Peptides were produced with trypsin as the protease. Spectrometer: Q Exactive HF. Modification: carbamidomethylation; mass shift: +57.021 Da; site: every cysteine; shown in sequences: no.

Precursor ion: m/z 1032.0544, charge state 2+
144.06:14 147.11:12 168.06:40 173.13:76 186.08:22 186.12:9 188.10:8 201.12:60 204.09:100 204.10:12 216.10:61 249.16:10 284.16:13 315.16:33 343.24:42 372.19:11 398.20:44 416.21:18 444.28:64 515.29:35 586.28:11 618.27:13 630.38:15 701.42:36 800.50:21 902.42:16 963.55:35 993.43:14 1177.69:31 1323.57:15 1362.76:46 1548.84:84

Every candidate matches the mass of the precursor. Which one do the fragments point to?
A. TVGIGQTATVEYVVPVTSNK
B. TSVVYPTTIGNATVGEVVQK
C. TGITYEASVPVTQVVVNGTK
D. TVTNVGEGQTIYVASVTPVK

TVTNVGEGQTIYVASVTPVK, listed as D.

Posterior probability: 99%
Ions assigned: 1548.84: y(15), 173.13: a(2), 444.28: y(4), 216.10: int(TN), 201.12: b(2), 1362.76: y(13), 398.20: b(4)-18, 343.24: y(3), 701.42: y(7), 515.29: b(5), 963.55: y(9), 315.16: int(VTN), 1177.69: y(11), 800.50: y(8), 416.21: b(4), 630.38: y(6), 284.16: b(3)-18, 147.11: y(1), 372.19: int(TNVG), 188.10: int(TN-28)